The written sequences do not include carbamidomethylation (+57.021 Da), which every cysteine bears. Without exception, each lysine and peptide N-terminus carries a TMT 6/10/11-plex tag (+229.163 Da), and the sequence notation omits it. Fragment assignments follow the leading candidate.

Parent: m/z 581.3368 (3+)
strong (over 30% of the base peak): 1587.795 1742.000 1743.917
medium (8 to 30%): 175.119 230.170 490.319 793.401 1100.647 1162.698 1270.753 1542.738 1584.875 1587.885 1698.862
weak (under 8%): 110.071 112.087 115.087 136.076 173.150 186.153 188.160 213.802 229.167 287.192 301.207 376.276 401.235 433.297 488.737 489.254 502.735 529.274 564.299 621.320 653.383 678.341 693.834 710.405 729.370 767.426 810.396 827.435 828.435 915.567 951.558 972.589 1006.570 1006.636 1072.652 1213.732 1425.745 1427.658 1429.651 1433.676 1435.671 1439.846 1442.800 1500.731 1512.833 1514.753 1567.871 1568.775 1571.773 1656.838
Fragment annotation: 112.087 -> immonium R-NH3 | 175.119 -> y1 | 230.170 -> intact tag | 301.207 -> b1 | 529.274 -> y5 | 827.435 -> y8 | 915.567 -> b5 | 972.589 -> b6 | 1072.652 -> a7 | 1100.647 -> b7 | 1213.732 -> b8 | 1270.753 -> b9 | 1742.000 -> p
Best hit: AAKGEGQLGPAER [high, 85%]
Mods: only the fixed ones
Theoretical neutral mass: 1740.9888 Da
Precursor error: -0.1 ppm
Cleavages seen: 7 of 12
Protein: Elongation factor 2 (EEF2, P13639)
Organism: Homo sapiens
Neutral mass: 1740.989 Da
Residues whose order the peaks leave open: A2-E5, P10-E12

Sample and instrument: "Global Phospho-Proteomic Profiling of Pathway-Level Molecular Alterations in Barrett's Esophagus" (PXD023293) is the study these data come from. Material from Homo sapiens was analysed. Biopsies lysed in 8 M urea, homogenized, reduced/alkylated, trypsin digested, TMT-11plex labelled and pooled; offline reverse-phase fractionation (discovery cohort); TiO2 phosphopeptide enrichment; Easy nLC 1200 nanoflow LC on Q Exactive HF-X, HCD; MaxQuant search. Conditions of this sample: material: esophageal biopsy; multiplexed: Barrett's esophagus, paired adjacent normal and non-Barrett's control biopsies. The proteins had been digested by trypsin. The measurements were made on Q Exactive HF-X. Where isotope peaks gave a fragment's charge, it was converted to its singly charged m/z.